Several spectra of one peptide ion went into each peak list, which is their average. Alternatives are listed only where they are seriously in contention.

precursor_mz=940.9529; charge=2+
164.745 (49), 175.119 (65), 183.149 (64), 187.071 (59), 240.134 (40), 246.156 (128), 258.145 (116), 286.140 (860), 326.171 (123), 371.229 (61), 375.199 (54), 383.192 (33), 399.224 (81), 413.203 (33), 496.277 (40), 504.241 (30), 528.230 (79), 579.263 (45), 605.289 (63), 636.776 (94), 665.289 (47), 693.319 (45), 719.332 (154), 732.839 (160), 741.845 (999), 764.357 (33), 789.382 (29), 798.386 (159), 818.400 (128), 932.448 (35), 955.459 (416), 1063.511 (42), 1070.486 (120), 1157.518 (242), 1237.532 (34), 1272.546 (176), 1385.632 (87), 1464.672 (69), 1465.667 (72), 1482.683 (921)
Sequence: ADVLPLDSN[+0.9840]HVNTEEAR (confidence 0.99)
Mods: deamidation on N9
Formula: C78H125N23O31
Monoisotopic mass: 1879.8912 Da
Bonds covered: 15 of 16
Protein's organism: Escherichia coli
Order taken from the database: A1-D2
Fragment matches:
  741.845 y13^2+
  1482.683 y13
  286.140 b3
  955.459 y8
  1157.518 y10
  1272.546 y11
  732.839 y13-H2O^2+
  798.386 y14^2+
  719.332 y6
  818.400 y7
  246.156 y2
  326.171 int. PLD
  1070.486 y9
  258.145 a3
  636.776 y11^2+
  1385.632 y12
  399.224 b4
  528.230 int. PLDSN[+0.9840]
  1465.667 y13-NH3
  1464.672 y13-H2O
  175.119 y1
  605.289 y5
  371.229 a4
  187.071 b2
  375.199 y3
  665.289 int. PLDSN[+0.9840]H
  579.263 y10^2+
  693.319 y12^2+
  1063.511 b10
  496.277 b5
  932.448 prec-NH3^2+
  413.203 int. PLDS
  504.241 y4
  789.382 y14-H2O^2+

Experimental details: Species: Escherichia coli. How were the ions fragmented? By HCD.